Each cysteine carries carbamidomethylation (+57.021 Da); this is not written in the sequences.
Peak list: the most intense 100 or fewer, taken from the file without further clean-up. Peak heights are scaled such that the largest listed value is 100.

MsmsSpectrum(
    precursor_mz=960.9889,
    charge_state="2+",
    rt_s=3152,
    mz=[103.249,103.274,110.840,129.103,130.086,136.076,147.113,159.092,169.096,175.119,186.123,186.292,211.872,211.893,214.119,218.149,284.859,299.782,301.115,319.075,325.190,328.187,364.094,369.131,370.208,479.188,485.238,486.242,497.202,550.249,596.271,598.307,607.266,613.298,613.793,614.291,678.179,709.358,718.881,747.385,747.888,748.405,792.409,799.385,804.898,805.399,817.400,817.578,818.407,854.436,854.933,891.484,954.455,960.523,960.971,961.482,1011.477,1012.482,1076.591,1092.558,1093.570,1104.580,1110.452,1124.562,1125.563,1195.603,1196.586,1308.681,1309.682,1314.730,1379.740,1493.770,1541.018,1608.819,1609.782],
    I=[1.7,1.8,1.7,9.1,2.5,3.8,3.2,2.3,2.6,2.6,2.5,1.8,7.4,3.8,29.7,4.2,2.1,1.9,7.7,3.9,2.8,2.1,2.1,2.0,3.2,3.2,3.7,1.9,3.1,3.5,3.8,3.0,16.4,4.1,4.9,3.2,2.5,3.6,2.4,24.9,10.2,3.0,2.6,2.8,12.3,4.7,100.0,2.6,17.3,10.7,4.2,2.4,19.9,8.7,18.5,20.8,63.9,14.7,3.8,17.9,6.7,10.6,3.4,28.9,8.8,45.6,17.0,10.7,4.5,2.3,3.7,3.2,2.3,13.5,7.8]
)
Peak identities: 175.12 (y1 +R); 550.25 (y5); 607.27 (y6 +G); 817.40 (y8 +PI); 954.46 (y9 +H); 1011.48 (y10 +G); 1124.56 (y11 +I); 1195.60 (y12 +A); 598.31 (y12 2+); 1308.68 (y13 +I); 1379.74 (y14 +A); 718.88 (y15 2+ +G); 1493.77 (y16 +G); 747.39 (y16 2+); 1608.82 (y17 +N(+0.98)); 804.90 (y17 2+); 854.44 (y18 2+ +V); 214.12 (b2 +VN); 485.24 (b5 +VN(+0.98)G); 613.30 (b7 +GA); 1104.58 (b12); 1314.73 (b14 +PI); 799.39 (y8-H2O); 596.27 (b7-NH3); 709.36 (b8-NH3); 186.12 (a2); 1076.59 (a12); 301.12 (int(N(+0.98)GGA)); 486.24 (b5 isotope); 747.89 (y16 2+ isotope); 805.40 (y17 2+ isotope); 818.41 (y8 isotope); 854.93 (y18 2+ isotope); 1012.48 (y10 isotope); 1125.56 (y11 isotope); 1309.68 (y13 isotope)
Suggested sequence: VNVN(+0.98)GGAIAIGHPIGCSGAR (firm, 99%)
Molecular formula: C80H133N27O26S | Theoretical neutral mass: 1919.9636 Da | Error: -0.2 ppm | Explained intensity: 72% | Backbone bonds with an ion: 14 of 19 | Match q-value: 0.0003 | Source protein: Acetyl-CoA acetyltransferase (thlA, Q18AR0) | Precursor neutral mass: 1919.963 Da

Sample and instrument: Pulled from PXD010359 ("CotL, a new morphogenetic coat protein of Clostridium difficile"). organism=Clostridioides difficile 630. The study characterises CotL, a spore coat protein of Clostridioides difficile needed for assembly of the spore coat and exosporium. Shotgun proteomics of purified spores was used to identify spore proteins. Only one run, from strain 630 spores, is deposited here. The sample: strain: 630; material: spores; extract: total spore proteins, urea 8 M. Digestion of the proteins employed trypsin. MS2 spectra: HCD, acquired on Q Exactive HF.